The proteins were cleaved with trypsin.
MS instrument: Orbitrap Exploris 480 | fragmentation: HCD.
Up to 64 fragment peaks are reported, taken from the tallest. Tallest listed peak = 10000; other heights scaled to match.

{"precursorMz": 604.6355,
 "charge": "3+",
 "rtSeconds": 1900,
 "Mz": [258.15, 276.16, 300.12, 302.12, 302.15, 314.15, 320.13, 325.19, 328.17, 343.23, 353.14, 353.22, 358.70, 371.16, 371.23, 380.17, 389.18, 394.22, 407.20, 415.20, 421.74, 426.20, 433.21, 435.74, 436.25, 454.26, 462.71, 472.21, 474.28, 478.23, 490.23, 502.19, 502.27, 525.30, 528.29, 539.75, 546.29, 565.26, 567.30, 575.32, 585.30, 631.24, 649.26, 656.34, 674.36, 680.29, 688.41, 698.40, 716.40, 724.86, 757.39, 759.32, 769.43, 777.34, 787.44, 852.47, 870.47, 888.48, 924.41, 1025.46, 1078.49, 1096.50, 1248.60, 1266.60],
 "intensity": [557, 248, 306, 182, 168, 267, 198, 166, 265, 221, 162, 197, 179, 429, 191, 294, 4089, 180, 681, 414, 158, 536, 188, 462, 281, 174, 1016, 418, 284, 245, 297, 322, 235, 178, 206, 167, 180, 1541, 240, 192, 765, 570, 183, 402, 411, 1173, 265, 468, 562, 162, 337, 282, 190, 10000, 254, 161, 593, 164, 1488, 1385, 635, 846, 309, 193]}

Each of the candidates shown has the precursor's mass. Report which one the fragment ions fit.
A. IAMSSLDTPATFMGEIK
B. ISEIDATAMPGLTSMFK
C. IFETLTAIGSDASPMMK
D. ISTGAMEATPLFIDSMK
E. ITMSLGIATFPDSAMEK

Chosen: E (ITMSLGIATFPDSAMEK). Matched b and y fragment ions: 1 for A, 0 for B, 0 for C, 0 for D and 17 for E.

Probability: 99%
Peaks accounted for: 258.15 y2-H2O | 276.16 y2 | 300.12 internal-PDS | 302.12 internal-TMS-H2O | 320.13 internal-TMS | 328.17 b3-H2O | 371.16 internal-PDSA | 371.23 internal-SLGI | 380.17 y7-H2O^2 | 389.18 y7^2 | 407.20 y3 | 415.20 b4-H2O | 433.21 b4 | 462.71 y8^2 | 478.23 y4 | 502.19 internal-PDSAM | 528.29 b5-H2O | 539.75 y10-H2O^2 | 546.29 b5 | 565.26 y5 | 585.30 b6-H2O | 631.24 internal-PDSAME | 680.29 y6 | 688.41 a7 | 698.40 b7-H2O | 716.40 b7 | 724.86 y14-H2O^2 | 769.43 b8-H2O | 777.34 y7 | 787.44 b8 | 870.47 b9-H2O | 888.48 b9 | 924.41 y8 | 1025.46 y9 | 1078.49 y10-H2O | 1096.50 y10 | 1248.60 y12-H2O | 1266.60 y12